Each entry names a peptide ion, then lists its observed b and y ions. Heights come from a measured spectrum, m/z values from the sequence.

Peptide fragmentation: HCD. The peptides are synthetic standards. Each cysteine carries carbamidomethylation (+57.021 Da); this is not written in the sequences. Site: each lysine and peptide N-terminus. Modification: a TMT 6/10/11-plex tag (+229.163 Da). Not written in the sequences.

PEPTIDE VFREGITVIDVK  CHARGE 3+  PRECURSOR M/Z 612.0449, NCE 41
(316.708 10) (b3++)
(329.239 16) (b1)
(376.276 67) (y1)
(381.229 3) (b4++)
(409.740 14) (b5++)
(452.289 24) (y6++)
(466.282 4) (b6++)
(475.344 100) (y2)
(516.806 29) (b7++)
(566.340 22) (b8++)
(590.371 79) (y3)
(622.882 12) (b9++)
(632.408 3) (b3)
(680.395 83) (b10++)
(703.455 48) (y4)
(729.930 5) (b11++)
(753.448 6) (y11++)
(818.472 6) (b5)
(903.571 19) (y6)
(931.556 4) (b6)
(1032.604 15) (b7)
(1073.677 5) (y8)
(1131.672 13) (b8)
(1244.756 5) (b9)
(1359.783 29) (b10)

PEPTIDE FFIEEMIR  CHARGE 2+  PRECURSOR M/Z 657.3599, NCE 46
(175.119 100) (y1)
(288.203 12) (y2)
(377.239 65) (b1)
(419.243 29) (y3)
(524.307 78) (b2)
(548.286 24) (y4)
(637.391 46) (b3)
(677.329 8) (y5)
(766.434 68) (b4)
(790.413 7) (y6)
(895.476 36) (b5)
(937.481 12) (y7)
(1026.517 2) (b6)

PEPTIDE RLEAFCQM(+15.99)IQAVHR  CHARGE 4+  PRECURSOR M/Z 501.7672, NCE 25
(156.593 2) (y2++)
(175.119 14) (y1)
(206.127 5) (y3++)
(241.645 2) (y4++)
(305.675 7) (y5++)
(312.178 12) (y2)
(362.217 7) (y6++)
(411.246 24) (y3)
(423.755 7) (b5++)
(435.734 5) (y7++)
(482.283 81) (y4)
(503.771 21) (b6++)
(567.800 88) (b7++)
(610.342 100) (y5)
(610.650 2) (b13+++)
(641.318 93) (b8++)
(697.860 29) (b9++)
(723.426 24) (y6)
(761.889 7) (b10++)
(797.408 7) (b11++)
(846.942 2) (b12++)

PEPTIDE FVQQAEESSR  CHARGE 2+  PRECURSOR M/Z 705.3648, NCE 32
(175.119 50) (y1)
(262.151 10) (y2)
(349.183 69) (y3)
(377.239 100) (b1)
(476.307 66) (b2)
(478.226 58) (y4)
(604.366 54) (b3)
(607.268 11) (y5)
(678.305 26) (y6)
(732.424 45) (b4)
(803.461 38) (b5)
(806.364 26) (y7)
(932.504 63) (b6)
(934.422 54) (y8)
(1033.491 76) (y9)
(1061.547 48) (b7)
(1148.578 17) (b8)
(1235.611 19) (b9)

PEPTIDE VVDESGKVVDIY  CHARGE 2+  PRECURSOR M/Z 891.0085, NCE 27
(329.239 7) (b1)
(428.307 4) (b2)
(543.334 13) (b3)
(587.348 5) (b7++)
(636.882 10) (b8++)
(672.377 3) (b4)
(686.416 19) (b9++)
(743.930 100) (b10++)
(759.409 1) (b5)
(800.472 40) (b11++)
(1022.608 2) (y7)
(1109.640 5) (y8)
(1238.683 11) (y9)
(1353.710 5) (y10)
(1452.778 10) (y11)

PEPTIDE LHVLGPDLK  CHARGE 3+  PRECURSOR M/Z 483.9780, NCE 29
(240.660 23) (b2++)
(290.194 43) (b3++)
(343.254 9) (b1)
(346.736 14) (b4++)
(351.223 63) (y4++)
(375.247 20) (b5++)
(376.276 44) (y1)
(379.734 24) (y5++)
(423.774 2) (b6++)
(436.276 6) (y6++)
(480.313 100) (b2)
(481.287 20) (b7++)
(485.810 1) (y7++)
(489.360 44) (y2)
(537.829 1) (b8++)
(579.382 65) (b3)
(604.387 34) (y3)
(692.466 31) (b4)
(701.440 32) (y4)
(749.487 27) (b5)
(758.461 73) (y5)
(871.545 12) (y6)
(961.567 1) (b7)

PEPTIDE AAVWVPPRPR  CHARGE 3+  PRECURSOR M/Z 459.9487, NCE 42
(175.119 19) (y1)
(263.166 5) (y4++)
(272.172 15) (y2)
(301.207 15) (b1)
(311.693 29) (y5++)
(361.227 2) (y6++)
(372.244 68) (b2)
(428.273 1) (y3)
(471.313 100) (b3)
(525.326 12) (y4)
(622.378 28) (y5)
(657.392 19) (b4)
(721.447 2) (y6)
(756.461 2) (b5)
(907.526 2) (y7)

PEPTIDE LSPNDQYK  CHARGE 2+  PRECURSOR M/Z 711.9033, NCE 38
(343.254 88) (b1)
(376.276 51) (y1)
(430.286 100) (b2)
(497.264 6) (y6++)
(527.339 2) (b3)
(539.339 37) (y2)
(641.382 14) (b4)
(667.398 69) (y3)
(756.409 65) (b5)
(782.425 22) (y4)
(884.468 16) (b6)
(896.468 12) (y5)
(993.520 61) (y6)
(1047.531 8) (b7)
(1080.552 31) (y7)

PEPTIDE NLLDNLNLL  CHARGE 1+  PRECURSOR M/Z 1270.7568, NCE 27
(344.213 14) (b1)
(457.297 25) (b2)
(570.381 41) (b3)
(685.408 100) (b4)
(799.451 46) (b5)
(912.535 68) (b6)
(927.551 2) (y8)
(1026.578 70) (b7)
(1139.662 90) (b8)

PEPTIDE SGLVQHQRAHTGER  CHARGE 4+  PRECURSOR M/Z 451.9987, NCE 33
(175.119 17) (y1)
(317.202 3) (b1)
(361.183 8) (y3)
(364.520 19) (y9+++)
(374.224 26) (b2)
(407.206 6) (y10+++)
(413.718 4) (y7++)
(426.250 1) (b6++)
(440.229 6) (y11+++)
(448.588 4) (b10+++)
(462.231 17) (y4)
(477.747 38) (y8++)
(482.271 3) (b11+++)
(487.308 100) (b3)
(501.278 3) (b12+++)
(544.292 7) (b13+++)
(546.276 88) (y9++)
(586.376 35) (b4)
(603.849 6) (b9++)
(610.306 49) (y10++)
(659.840 7) (y11++)
(670.327 3) (y6)
(714.435 14) (b5)

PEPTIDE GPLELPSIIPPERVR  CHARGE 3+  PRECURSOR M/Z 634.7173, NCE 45
(175.119 10) (y1)
(215.648 2) (y3++)
(274.187 5) (y2)
(280.169 8) (y4++)
(287.192 14) (b1)
(328.696 7) (y5++)
(377.222 14) (y6++)
(384.244 3) (b2)
(430.288 5) (y3)
(497.328 24) (b3)
(626.371 100) (b4)
(656.384 10) (y5)
(739.455 45) (b5)
(753.437 28) (y6)
(836.508 4) (b6)
(866.521 3) (y7)
(923.540 16) (b7)
(1036.624 2) (b8)
(1066.637 2) (y9)
(1163.690 3) (y10)

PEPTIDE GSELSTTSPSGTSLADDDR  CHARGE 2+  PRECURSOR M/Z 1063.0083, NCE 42
(175.119 81) (y1)
(287.192 17) (b1)
(290.146 100) (y2)
(374.224 22) (b2)
(405.173 44) (y3)
(503.266 76) (b3)
(520.200 6) (y4)
(591.237 5) (y5)
(616.350 29) (b4)
(703.382 20) (b5)
(704.321 3) (y6)
(791.353 4) (y7)
(804.430 11) (b6)
(892.401 2) (y8)
(905.478 7) (b7)
(949.422 3) (y9)
(992.510 7) (b8)
(1036.454 2) (y10)
(1133.507 6) (y11)
(1220.539 3) (y12)
(1321.587 2) (y13)
(1422.634 2) (y14)
(1509.666 1) (y15)

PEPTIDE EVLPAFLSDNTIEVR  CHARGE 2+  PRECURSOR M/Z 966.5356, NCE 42
(175.119 24) (y1)
(274.187 30) (y2)
(359.213 100) (b1)
(403.230 3) (y3)
(458.281 60) (b2)
(516.314 4) (y4)
(571.365 26) (b3)
(617.362 2) (y5)
(668.418 2) (b4)
(731.405 20) (y6)
(739.455 9) (b5)
(846.432 2) (y7)
(886.524 6) (b6)
(933.464 2) (y8)
(999.608 1) (b7)
(1046.548 2) (y9)
(1193.616 1) (y10)
(1264.653 1) (y11)
(1361.706 7) (y12)
(1474.790 1) (y13)

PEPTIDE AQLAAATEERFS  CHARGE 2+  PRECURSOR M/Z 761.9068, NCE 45
(253.118 12) (y2)
(301.207 87) (b1)
(409.219 23) (y3)
(429.266 100) (b2)
(538.262 24) (y4)
(542.350 49) (b3)
(613.387 54) (b4)
(635.851 1) (b10++)
(667.305 2) (y5)
(684.424 38) (b5)
(755.461 16) (b6)
(768.352 2) (y6)
(839.389 2) (y7)
(856.509 5) (b7)
(910.427 3) (y8)
(981.464 4) (y9)
(985.552 2) (b8)
(1094.548 2) (y10)
(1114.594 2) (b9)
(1222.606 2) (y11)